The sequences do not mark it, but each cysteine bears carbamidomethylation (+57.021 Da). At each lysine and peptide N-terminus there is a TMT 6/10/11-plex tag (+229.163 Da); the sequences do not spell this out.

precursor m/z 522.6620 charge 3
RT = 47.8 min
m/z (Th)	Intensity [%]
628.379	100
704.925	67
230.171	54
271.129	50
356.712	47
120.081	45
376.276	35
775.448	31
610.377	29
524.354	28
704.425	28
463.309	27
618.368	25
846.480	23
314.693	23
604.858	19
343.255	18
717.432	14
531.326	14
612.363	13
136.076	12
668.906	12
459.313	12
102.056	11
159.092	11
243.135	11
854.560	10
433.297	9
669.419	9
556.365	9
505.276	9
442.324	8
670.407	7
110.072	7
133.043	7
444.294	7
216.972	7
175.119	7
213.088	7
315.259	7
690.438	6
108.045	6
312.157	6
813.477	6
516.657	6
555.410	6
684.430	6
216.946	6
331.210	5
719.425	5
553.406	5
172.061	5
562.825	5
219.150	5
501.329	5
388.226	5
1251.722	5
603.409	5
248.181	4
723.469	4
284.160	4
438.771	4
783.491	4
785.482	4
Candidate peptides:
- LVLLGESAVGK with a sodium ion in place of a proton (+21.982 Da); the site is not settled | 0.40
- something else | 0.60
Measured neutral mass: 1564.964 Da
What each peak is: 230.171 is whole tag; 315.259 is a1; 343.255 is b1; 376.276 is y1; 433.297 is y2; 442.324 is b2; 516.657 is parent-H2O³⁺; 555.410 is b3; 562.825 is y9²⁺; 603.409 is y4; 612.363 is y10²⁺; 690.438 is y5; 783.491 is parent²⁺

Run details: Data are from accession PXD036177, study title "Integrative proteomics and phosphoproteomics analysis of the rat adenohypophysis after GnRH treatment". Biological source: Rattus norvegicus. Recorded for this sample: material: adenohypophysis; multiplexed conditions: negative control and GnRH (gonadorelin) treated. Proteins were digested with trypsin. Spectra were acquired by HCD fragmentation; the instrument was Q Exactive HF.